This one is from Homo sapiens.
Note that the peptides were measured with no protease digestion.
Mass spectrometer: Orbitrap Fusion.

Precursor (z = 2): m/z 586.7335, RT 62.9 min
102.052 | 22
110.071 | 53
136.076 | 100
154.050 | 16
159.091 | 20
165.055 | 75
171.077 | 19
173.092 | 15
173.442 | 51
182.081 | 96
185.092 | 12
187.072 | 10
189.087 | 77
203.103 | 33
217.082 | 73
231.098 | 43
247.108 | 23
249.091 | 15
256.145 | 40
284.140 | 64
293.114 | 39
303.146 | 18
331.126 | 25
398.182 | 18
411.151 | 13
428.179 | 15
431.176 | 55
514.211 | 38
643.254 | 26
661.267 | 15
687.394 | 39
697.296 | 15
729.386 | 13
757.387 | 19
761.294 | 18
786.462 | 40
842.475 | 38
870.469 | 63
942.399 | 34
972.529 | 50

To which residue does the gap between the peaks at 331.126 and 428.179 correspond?
Observed difference: 97.053. Matching residue: proline (P). Residue mass: 97.053.

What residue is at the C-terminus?
Tyrosine (Y)

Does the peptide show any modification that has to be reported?
Yes, it is modified: oxidation on M6.

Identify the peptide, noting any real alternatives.
- SENPWM(ox)TEY (confident)

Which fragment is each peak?
136.076 → imm Y
159.091 → imm W
182.081 → y1
189.087 → a2
217.082 → b2
293.114 → y2-18
331.126 → b3
398.182 → int(NPW)
411.151 → b4-17
428.179 → b4
431.176 → int(PWM(ox))
661.267 → int(PWM(ox)TE)
697.296 → b6-64
761.294 → b6

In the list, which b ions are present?
b2, b3, b4 and b6.